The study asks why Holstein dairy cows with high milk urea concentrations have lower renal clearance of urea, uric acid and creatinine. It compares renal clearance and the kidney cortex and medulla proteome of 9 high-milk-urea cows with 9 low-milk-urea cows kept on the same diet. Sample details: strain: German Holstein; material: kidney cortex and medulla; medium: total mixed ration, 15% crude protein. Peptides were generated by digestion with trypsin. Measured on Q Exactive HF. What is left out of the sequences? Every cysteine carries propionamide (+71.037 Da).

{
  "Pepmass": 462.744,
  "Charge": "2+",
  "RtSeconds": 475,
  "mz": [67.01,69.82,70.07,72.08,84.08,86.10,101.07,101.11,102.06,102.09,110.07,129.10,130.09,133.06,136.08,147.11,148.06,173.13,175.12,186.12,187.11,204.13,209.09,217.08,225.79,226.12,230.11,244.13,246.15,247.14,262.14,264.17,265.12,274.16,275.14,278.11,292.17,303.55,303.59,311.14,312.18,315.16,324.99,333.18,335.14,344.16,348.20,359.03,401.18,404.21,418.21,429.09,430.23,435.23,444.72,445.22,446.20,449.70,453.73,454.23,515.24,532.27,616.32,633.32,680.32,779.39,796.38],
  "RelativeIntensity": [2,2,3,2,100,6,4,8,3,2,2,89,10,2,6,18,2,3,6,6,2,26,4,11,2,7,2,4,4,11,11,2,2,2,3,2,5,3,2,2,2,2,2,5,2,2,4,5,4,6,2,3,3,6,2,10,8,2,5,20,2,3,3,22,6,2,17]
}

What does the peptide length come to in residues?
Residue count: 8.

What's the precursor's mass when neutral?
Using (m/z − 1.00728) × 2, the mass is 923.473 Da.

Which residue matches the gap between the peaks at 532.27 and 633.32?
The residue matching the gap of 101.05 is threonine (T), residue mass 101.05.

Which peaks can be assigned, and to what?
{"147.11": "y1", "204.13": "y2", "333.18": "y3", "404.21": "y4", "532.27": "y5", "633.32": "y6", "796.38": "y7", "292.17": "b2", "129.10": "y1-H2O", "130.09": "y1-NH3", "186.12": "y2-H2O", "187.11": "y2-NH3", "315.16": "y3-H2O", "515.24": "y5-NH3", "274.16": "b2-H2O", "275.14": "b2-NH3", "101.11": "a1", "264.17": "a2", "454.23": "parent-NH3++", "84.08": "K-NH3 immonium", "101.07": "Q immonium", "102.06": "E immonium", "136.08": "Y immonium"}

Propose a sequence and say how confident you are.
KYTQAEGK
Confidence: 0.99
Other contenders: none found